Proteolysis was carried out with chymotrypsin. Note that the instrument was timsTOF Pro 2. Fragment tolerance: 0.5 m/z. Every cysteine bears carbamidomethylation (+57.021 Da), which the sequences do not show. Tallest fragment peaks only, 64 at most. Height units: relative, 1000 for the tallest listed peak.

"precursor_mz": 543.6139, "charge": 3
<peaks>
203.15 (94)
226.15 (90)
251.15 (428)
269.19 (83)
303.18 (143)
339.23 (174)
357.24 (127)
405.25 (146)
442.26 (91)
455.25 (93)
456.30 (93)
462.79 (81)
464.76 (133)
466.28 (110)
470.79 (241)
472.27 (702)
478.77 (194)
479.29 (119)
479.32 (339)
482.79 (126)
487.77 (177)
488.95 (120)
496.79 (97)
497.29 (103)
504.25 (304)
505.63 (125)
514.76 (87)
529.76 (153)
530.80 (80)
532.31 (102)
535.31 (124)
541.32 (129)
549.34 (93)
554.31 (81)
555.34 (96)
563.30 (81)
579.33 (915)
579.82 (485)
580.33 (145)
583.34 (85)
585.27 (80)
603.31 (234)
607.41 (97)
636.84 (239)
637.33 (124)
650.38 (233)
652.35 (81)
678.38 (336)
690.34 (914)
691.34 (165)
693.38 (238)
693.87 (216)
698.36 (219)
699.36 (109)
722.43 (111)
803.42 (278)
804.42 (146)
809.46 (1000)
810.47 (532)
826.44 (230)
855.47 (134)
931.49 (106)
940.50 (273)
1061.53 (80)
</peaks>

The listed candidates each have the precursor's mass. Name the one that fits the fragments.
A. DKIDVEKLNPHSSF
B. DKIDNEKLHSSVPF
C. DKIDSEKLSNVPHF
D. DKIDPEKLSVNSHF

(D)

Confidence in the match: 0.99
Interpreted peaks:
mz,ion
303.18,y2 +HF
504.25,y4 +NS
603.31,y5 +V
690.34,y6 +S
803.42,y7 +L
931.49,y8 +K
466.28,y8^2
579.33,y10^2 +PE
636.84,y11^2 +D
693.38,y12^2 +I
357.24,b3 +DKI
472.27,b4 +D
698.36,b6 +PE
826.44,b7 +K
563.30,b10^2 +LSV
585.27,y5-H2O
226.15,b2-H2O
339.23,b3-H2O
455.25,b4-NH3
541.32,a5
691.34,y6 isotope
699.36,b6 isotope
804.42,y7 isotope